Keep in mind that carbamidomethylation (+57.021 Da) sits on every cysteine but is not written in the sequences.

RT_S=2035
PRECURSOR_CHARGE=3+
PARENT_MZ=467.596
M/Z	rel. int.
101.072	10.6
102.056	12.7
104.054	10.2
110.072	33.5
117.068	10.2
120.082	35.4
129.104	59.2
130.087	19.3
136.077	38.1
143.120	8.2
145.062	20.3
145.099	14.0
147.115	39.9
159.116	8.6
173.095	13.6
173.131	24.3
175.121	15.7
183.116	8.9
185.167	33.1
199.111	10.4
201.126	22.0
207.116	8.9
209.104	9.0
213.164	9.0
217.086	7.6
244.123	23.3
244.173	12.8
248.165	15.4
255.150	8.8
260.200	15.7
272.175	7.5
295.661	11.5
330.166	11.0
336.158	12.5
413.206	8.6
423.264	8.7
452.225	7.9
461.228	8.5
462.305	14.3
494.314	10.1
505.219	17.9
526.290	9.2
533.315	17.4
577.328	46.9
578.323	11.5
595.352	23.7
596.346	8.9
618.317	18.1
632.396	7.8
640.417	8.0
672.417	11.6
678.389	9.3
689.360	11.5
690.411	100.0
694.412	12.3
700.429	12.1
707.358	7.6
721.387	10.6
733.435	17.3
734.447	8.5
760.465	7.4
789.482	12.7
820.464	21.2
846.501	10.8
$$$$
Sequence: EQHQLAVTAYLK
Reliability: fairly high
Lower-ranked matches: nothing close
Modifications: none
Explained intensity: 32%
Taxon: Homo sapiens
Precursor neutral mass: 1399.766 Da
Peptide ends: one end was not made by the enzyme
Order taken from the database: E1-A6, T8-A9
Labelled peaks:
101.072 → Imm-Q
102.056 → a1
110.072 → Imm-H
129.104 → y1-H2O
130.087 → y1-NH3
136.077 → Imm-Y
147.115 → y1
260.200 → y2
336.158 → internal TAY
423.264 → y3
505.219 → b4-H2O
578.323 → y5-NH3
595.352 → y5
618.317 → b5-H2O
694.412 → y6
707.358 → b6

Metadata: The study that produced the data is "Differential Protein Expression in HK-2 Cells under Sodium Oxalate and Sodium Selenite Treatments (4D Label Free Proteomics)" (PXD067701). Sample species: Homo sapiens. Digestion was done with trypsin. Acquired on Q Exactive with HCD.